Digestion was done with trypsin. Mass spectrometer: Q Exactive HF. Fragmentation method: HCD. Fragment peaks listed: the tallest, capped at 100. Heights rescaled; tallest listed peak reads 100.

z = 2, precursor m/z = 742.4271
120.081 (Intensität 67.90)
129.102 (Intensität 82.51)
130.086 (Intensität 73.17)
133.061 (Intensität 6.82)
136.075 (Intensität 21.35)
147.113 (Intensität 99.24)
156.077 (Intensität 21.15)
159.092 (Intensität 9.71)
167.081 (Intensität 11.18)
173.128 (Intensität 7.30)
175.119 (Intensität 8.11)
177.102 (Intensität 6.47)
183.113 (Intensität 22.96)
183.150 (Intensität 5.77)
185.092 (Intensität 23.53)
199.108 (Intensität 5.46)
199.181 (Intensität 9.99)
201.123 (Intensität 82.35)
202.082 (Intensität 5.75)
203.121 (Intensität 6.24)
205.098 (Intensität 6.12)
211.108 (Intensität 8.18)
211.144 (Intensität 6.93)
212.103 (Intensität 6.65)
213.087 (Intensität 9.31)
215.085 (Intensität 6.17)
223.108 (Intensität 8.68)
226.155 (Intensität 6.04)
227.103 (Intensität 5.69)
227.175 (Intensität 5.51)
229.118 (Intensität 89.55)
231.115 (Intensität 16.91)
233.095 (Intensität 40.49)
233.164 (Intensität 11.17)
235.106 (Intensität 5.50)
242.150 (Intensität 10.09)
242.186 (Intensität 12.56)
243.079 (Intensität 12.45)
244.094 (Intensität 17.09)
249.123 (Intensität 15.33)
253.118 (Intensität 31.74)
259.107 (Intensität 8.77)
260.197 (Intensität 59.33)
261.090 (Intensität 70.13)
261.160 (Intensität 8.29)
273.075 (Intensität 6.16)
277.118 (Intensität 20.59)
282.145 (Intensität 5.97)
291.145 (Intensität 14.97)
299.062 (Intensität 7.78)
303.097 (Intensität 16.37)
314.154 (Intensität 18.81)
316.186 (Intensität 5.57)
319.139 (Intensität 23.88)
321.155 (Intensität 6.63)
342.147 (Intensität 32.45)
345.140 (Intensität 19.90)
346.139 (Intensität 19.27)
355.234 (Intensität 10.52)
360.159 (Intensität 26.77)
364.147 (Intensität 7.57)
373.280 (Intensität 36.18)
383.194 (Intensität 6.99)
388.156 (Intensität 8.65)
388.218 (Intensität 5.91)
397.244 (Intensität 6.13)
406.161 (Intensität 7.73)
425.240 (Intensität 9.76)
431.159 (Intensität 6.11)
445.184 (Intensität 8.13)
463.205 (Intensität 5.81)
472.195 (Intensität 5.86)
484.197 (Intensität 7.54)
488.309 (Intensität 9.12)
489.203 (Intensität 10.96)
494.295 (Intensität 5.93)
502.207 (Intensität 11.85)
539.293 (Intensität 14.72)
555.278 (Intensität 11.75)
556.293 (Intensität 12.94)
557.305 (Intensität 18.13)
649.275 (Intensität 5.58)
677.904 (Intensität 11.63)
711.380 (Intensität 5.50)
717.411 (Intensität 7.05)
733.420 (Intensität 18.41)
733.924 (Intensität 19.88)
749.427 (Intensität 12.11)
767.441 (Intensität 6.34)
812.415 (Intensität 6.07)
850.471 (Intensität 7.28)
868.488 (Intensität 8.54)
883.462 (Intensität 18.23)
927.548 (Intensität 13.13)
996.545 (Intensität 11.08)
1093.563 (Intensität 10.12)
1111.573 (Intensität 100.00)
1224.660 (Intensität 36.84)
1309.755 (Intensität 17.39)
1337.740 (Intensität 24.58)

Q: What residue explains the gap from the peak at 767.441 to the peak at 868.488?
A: Measured gap 101.047 versus residue mass 101.048: a match to threonine (T).

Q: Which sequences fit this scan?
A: EVATRPLTQDLLK (0.99)

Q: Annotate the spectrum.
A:
  147.113 y1 +K
  260.197 y2 +L
  373.280 y3 +L
  488.309 y4 +D
  717.411 y6 +TQ
  927.548 y8 +PL
  677.904 y12 2+
  229.118 b2 +EV
  557.305 b5 +ATR
  767.441 b7 +PL
  868.488 b8 +T
  996.545 b9 +Q
  1111.573 b10 +D
  556.293 b10 2+
  1224.660 b11 +L
  1337.740 b12 +L
  129.102 y1-H2O
  130.086 y1-NH3
  242.186 y2-H2O
  211.108 b2-H2O
  282.145 b3-H2O
  383.194 b4-H2O
  539.293 b5-H2O
  749.427 b7-H2O
  850.471 b8-H2O
  1093.563 b10-H2O
  201.123 a2
  1309.755 a12
  733.420 parent-H2O 2+
  183.150 int PL-CO
  199.181 int LL-CO
  211.144 int PL
  227.175 int LL
  244.094 int QD
  345.140 int TQD
  555.278 int PLTQD
  733.924 parent-H2O 2+ 13C

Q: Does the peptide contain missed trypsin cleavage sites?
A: No missed cleavages.